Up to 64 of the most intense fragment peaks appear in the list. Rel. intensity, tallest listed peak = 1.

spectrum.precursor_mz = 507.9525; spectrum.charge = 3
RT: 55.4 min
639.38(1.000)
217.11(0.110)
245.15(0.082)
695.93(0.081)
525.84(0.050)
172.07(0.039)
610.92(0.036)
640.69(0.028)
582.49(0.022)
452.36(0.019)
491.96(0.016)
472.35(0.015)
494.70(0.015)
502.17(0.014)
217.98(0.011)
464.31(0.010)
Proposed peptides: {"MIGGLFIYNHK(tmt)": 0.99}
Modifications: a TMT 6/10/11-plex tag on K11; Elemental formula: C69[13C]4H113N16[15N]O16S; Monoisotopic mass: 1520.8376 Da; Bond coverage: 5 of 10; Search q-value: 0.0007; Stretches of unproven order: F6-K11
Fragment ions:
mz,ion
525.84,y6++
582.49,y7++
610.92,y8++
639.38,y9++
695.93,y10++
245.15,b2
472.35,b5
217.11,a2

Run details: The study covers Homo sapiens and Mus musculus. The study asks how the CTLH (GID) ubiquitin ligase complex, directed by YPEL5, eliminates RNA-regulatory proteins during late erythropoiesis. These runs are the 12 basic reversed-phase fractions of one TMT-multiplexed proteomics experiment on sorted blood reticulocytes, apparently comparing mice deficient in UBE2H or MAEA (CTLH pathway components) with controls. The sample: material: sorted blood reticulocytes; method: TMT multiplexed, SPS-MS3 with FAIMS; fraction: BPRP fraction 06. Proteolysis was carried out with trypsin. Precursor fragmentation: CID. Low-resolution MS/MS; allow 0.5 m/z on fragment masses.